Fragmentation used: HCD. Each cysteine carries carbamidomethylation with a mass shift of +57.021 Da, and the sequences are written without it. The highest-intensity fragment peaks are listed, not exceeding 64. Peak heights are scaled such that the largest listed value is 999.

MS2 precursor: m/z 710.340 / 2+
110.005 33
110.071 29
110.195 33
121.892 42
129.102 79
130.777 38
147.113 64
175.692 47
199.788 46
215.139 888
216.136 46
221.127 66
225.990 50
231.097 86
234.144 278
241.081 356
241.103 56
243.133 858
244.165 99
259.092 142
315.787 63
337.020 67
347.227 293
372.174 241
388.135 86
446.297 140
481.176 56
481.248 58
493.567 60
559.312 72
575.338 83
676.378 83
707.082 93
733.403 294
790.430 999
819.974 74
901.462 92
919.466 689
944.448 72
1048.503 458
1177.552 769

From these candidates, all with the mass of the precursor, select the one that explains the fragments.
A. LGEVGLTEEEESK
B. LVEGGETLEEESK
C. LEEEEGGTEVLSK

C, that is, LEEEEGGTEVLSK. b and y ions matched: 2 for A, 2 for B and 13 for C.

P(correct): 90%
Peak assignments:
129.102 y1-H2O
147.113 y1
215.139 a2
216.136 y2-H2O
231.097 int TE
234.144 y2
241.081 int EE-H2O
243.133 b2
259.092 int EE
347.227 y3
372.174 b3
388.135 int EEE
446.297 y4
575.338 y5
676.378 y6
733.403 y7
790.430 y8
901.462 y9-H2O
919.466 y9
1048.503 y10
1177.552 y11